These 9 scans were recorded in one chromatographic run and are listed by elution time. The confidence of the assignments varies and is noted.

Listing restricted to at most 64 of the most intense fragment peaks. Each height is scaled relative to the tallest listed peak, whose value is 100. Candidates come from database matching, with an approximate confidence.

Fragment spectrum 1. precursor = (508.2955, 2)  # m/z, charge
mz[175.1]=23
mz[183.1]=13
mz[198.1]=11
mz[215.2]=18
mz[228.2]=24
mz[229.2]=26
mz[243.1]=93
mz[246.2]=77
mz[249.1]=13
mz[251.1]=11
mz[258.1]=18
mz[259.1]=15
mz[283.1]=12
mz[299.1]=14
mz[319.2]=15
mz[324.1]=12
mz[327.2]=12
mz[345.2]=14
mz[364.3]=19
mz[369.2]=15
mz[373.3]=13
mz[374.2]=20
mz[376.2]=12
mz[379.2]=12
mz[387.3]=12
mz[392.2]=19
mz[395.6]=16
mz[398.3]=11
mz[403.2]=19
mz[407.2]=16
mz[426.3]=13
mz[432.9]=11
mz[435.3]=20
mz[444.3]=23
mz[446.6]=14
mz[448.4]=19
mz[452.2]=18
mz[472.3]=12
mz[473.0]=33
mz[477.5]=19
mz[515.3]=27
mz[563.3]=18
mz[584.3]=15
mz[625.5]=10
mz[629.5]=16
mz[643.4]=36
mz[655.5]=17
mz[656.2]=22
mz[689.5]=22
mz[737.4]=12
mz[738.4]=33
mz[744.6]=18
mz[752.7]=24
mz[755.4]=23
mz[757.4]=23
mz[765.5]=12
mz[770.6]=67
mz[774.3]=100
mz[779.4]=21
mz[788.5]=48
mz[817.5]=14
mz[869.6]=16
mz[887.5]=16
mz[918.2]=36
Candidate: GTITKPGDVK (prob. 55%)
Neutral mass: 1014.576 Da
Fragment annotation: 246.2 [y2] | 770.6 [b8] | 643.4 [y6] | 515.3 [y5] | 229.2 [y2-NH3] | 228.2 [y2-H2O] | 744.6 [y7] | 655.5 [b7] | 869.6 [b9] | 345.2 [a4] | 373.3 [b4]

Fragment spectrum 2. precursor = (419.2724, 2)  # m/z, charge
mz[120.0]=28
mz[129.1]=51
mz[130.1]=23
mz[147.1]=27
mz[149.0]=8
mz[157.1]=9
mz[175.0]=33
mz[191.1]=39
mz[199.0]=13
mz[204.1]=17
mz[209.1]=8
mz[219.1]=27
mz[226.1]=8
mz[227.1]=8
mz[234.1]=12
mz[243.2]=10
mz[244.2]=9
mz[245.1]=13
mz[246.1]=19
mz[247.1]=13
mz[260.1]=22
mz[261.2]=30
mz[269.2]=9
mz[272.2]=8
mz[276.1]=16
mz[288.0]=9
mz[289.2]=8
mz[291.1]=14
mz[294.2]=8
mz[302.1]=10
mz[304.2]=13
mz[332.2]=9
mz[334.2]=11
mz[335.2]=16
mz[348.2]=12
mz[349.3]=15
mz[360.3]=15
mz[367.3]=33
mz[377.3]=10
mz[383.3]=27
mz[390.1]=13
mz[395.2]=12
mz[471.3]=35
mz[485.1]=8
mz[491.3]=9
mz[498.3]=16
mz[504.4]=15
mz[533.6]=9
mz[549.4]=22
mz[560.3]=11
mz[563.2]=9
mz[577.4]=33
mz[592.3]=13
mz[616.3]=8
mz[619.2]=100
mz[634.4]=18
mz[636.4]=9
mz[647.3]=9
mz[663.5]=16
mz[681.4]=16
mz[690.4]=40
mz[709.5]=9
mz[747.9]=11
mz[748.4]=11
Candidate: RPIPLGGK (prob. 85%)
PTMs: none; Mass error: +8.4 ppm; Cleavages seen: 5 of 7; Protein match: Histone H2B (CGC21_21655, A0A3S5H7I6); Protein's organism: Leishmania donovani; Neutral mass: 836.530 Da
Fragment annotation: 129.1 [a1] | 471.3 [y5] | 367.3 [b3] | 577.4 [b5] | 261.2 [y3] | 147.1 [y1] | 634.4 [b6] | 204.1 [y2] | 681.4 [y7] | 349.3 [b3-H2O] | 226.1 [a2]

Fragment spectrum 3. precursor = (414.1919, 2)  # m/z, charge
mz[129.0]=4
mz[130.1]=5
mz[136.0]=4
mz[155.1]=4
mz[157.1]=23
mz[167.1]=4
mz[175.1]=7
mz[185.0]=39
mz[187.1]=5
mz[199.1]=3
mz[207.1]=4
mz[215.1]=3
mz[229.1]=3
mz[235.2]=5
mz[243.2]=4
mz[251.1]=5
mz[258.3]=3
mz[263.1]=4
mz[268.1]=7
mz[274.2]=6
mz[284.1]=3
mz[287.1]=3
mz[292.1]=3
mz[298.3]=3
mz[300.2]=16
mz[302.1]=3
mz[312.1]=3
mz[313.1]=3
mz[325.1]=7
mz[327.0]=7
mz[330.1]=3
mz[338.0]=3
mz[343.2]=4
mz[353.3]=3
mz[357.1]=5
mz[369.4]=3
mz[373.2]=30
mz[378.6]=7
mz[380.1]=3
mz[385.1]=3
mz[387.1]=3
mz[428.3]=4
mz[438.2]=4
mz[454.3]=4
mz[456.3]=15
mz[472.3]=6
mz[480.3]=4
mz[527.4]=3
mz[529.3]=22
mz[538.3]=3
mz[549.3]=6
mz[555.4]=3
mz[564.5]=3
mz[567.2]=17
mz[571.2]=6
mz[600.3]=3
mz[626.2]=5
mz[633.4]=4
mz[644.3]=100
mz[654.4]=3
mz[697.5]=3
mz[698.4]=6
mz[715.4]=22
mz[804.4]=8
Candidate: no confident match
Neutral mass: 826.369 Da

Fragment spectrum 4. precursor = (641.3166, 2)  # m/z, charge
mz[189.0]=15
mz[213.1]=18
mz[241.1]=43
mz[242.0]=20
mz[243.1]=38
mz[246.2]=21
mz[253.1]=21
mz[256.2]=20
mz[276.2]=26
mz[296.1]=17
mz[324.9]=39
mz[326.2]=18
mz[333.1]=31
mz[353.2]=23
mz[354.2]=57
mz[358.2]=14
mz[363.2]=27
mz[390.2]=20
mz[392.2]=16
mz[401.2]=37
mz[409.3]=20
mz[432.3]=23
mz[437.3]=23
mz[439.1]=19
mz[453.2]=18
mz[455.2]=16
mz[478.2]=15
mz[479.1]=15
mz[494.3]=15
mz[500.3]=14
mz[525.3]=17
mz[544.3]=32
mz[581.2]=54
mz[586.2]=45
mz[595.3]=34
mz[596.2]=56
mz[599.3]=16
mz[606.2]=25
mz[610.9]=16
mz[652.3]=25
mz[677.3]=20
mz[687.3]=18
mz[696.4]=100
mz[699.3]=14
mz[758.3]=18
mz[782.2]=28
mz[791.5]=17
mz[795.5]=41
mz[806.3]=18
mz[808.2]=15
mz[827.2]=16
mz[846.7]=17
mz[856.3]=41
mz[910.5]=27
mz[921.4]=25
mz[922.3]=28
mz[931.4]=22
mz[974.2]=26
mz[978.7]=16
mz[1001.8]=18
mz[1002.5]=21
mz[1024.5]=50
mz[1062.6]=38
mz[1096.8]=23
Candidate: GGAADDVTYVSAR (prob. 90%)
PTMs: none; Mass error: +14.8 ppm; Cleavages seen: 7 of 12; Neutral mass: 1280.619 Da
Fragment annotation: 696.4 [y6] | 354.2 [b5-H2O] | 586.2 [b7] | 795.5 [y7] | 595.3 [y5] | 333.1 [y3] | 910.5 [y8] | 432.3 [y4] | 931.4 [b10-H2O] | 246.2 [y2] | 687.3 [b8]

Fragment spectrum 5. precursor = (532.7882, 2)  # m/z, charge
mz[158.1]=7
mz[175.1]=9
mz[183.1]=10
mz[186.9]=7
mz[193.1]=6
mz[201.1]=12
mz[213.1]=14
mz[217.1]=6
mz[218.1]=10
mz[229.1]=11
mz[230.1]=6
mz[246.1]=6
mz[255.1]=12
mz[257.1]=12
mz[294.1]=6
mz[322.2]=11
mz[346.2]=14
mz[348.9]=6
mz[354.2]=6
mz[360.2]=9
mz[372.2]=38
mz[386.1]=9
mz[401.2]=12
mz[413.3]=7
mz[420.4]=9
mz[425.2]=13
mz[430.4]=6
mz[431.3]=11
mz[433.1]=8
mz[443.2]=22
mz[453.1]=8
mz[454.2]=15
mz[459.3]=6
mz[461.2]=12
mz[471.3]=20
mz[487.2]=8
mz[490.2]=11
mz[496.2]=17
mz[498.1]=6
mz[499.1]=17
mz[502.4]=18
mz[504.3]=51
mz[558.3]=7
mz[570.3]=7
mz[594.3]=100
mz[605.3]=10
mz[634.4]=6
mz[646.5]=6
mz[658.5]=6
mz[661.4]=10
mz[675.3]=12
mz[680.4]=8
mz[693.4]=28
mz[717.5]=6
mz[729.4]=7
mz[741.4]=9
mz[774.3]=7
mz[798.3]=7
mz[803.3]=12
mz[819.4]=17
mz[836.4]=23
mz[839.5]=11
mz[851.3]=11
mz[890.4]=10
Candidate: unidentified
Neutral mass: 1063.562 Da

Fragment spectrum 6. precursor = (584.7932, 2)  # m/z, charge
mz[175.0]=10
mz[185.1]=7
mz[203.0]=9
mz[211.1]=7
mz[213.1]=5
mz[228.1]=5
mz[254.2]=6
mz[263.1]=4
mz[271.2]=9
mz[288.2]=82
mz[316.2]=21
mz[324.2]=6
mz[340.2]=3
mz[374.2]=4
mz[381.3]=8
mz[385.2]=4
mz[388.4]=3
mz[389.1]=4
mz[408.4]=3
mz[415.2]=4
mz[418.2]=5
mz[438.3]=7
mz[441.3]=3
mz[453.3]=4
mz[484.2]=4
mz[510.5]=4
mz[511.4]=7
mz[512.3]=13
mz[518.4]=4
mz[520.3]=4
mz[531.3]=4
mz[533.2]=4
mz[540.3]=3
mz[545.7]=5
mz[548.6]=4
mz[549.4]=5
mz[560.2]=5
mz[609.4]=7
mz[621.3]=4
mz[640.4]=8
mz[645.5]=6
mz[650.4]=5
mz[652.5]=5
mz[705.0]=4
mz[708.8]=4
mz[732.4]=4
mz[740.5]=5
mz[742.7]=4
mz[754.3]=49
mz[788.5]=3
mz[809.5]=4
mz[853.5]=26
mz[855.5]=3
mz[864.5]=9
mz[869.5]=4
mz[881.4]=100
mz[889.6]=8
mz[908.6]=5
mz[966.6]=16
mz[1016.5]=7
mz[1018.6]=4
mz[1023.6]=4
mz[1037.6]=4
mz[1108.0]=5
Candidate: MALVNQMYAK (prob. 85%)
PTMs: none; Mass error: -5.3 ppm; Cleavages seen: 6 of 9; Neutral mass: 1167.572 Da
Fragment annotation: 288.2 [a3] | 754.3 [y6] | 853.5 [y7] | 316.2 [b3] | 966.6 [y8] | 512.3 [y4] | 175.0 [a2] | 203.0 [b2] | 381.3 [y3] | 185.1 [b2-H2O] | 1037.6 [y9] | 415.2 [b4] | 788.5 [b7]

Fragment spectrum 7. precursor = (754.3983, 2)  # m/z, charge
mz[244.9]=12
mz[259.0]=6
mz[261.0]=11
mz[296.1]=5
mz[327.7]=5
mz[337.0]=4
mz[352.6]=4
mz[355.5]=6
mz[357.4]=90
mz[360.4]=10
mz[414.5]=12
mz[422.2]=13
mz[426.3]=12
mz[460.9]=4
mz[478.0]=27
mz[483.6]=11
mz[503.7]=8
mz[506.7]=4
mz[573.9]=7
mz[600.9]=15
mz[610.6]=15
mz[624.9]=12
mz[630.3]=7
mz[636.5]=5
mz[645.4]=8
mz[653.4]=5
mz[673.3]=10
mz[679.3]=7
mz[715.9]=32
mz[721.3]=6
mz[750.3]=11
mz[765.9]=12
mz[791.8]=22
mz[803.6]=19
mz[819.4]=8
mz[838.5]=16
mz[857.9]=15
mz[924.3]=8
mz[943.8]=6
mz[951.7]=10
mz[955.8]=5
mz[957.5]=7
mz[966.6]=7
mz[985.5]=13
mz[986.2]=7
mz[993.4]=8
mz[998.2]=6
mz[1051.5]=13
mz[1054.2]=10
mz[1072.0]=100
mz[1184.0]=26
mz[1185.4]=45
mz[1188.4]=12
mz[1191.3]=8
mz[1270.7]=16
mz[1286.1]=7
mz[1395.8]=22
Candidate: none found
Neutral mass: 1506.782 Da

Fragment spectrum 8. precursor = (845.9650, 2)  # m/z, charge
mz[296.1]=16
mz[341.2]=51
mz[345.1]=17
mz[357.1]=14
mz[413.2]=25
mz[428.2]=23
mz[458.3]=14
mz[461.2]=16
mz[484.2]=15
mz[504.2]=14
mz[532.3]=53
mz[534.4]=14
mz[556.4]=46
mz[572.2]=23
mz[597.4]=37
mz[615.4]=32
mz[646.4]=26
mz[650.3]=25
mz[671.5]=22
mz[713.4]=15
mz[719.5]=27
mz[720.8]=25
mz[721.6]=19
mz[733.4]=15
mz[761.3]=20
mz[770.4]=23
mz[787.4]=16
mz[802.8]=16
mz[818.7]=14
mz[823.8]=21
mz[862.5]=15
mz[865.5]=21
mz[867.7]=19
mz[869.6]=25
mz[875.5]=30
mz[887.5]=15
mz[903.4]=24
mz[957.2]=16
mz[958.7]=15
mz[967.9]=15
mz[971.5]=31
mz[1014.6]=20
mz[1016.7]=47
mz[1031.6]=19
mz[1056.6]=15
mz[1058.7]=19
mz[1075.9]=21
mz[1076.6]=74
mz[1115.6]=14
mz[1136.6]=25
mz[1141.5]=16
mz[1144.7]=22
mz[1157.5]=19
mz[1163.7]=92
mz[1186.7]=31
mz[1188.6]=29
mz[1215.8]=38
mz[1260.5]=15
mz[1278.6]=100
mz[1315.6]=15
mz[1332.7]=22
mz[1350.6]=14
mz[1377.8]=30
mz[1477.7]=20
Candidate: LTVVDSPLFYGASPPK (prob. 98%)
PTMs: none; Mass error: +10.4 ppm; Cleavages seen: 8 of 15; Neutral mass: 1689.915 Da
Fragment annotation: 1278.6 [y12] | 1163.7 [y11] | 1076.6 [y10] | 341.2 [y3] | 556.4 [y6] | 597.4 [b6-H2O] | 615.4 [b6] | 1377.8 [y13] | 719.5 [y7] | 413.2 [b4] | 428.2 [y4] | 1332.7 [b13-H2O] | 296.1 [b3-H2O]

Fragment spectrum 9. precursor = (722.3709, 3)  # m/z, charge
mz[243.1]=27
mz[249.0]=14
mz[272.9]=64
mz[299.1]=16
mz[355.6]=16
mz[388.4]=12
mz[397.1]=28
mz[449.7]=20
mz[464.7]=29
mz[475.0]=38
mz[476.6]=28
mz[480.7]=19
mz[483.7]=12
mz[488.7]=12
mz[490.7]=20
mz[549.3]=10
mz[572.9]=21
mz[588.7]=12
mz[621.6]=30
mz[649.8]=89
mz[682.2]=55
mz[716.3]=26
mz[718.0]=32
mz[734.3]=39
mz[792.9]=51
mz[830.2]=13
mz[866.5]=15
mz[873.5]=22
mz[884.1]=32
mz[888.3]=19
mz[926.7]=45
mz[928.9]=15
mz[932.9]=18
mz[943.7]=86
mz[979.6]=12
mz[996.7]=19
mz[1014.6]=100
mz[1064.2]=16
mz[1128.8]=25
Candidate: unassigned
Neutral mass: 2164.091 Da

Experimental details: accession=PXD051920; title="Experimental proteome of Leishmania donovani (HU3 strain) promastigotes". The sample under study is from Leishmania donovani. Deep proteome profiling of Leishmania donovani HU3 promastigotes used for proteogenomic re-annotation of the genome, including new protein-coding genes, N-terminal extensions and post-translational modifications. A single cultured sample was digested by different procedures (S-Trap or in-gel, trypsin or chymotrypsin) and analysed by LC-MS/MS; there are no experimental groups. Proteins were digested with trypsin. These spectra were measured on LTQ Orbitrap Velos. Low-resolution MS/MS; allow 0.5 m/z on fragment masses.